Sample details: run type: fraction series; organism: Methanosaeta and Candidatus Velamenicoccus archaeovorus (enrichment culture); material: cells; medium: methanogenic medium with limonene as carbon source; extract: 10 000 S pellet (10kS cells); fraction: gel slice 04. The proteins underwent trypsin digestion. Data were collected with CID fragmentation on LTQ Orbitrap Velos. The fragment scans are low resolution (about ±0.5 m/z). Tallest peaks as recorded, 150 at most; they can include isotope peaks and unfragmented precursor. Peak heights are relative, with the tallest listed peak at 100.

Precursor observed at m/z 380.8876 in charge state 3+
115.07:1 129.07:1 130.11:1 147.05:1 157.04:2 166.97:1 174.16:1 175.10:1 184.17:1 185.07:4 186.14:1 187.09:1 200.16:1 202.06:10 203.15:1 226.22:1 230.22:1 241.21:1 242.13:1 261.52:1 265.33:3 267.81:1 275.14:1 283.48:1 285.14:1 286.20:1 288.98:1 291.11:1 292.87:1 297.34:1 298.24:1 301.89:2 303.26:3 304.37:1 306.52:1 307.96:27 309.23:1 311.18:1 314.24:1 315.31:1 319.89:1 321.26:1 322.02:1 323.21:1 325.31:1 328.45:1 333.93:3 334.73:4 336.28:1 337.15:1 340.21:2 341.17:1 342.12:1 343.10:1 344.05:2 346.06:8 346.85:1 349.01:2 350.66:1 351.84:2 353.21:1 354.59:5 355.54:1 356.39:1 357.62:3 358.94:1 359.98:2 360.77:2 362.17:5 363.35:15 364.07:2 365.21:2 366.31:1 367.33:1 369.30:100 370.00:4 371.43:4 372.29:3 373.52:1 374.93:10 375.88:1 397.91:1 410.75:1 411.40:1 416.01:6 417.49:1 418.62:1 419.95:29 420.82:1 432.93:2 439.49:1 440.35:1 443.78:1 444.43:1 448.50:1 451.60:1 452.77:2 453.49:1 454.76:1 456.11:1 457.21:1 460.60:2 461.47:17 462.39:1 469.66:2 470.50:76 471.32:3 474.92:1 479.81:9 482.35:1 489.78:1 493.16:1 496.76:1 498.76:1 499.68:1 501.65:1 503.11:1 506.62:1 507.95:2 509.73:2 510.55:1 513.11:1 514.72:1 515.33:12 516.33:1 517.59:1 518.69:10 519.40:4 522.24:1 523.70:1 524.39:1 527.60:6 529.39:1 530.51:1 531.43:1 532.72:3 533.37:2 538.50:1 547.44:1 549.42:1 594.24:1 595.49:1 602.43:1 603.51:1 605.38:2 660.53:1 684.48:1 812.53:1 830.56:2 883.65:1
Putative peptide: SNTTAHILKR - 0.99
Modifications: none | Formula: C48H85N17O15 | Mass error: -0.1 ppm | Bonds covered: 6 of 9 | Stretches of unproven order: L8-R10
Ion assignments:
m/z 265.33: y4^2
m/z 333.93: y5^2
m/z 369.30: y6^2
m/z 470.50: y8^2
m/z 527.60: y9^2
m/z 202.06: b2
m/z 363.35: b7^2
m/z 461.47: y8-18^2
m/z 307.96: y8-18^3
m/z 185.07: b2-17
m/z 419.95: y7^2 or b8^2
m/z 518.69: y9-18^2 or y9-17^2
m/z 374.93: precursor-18^3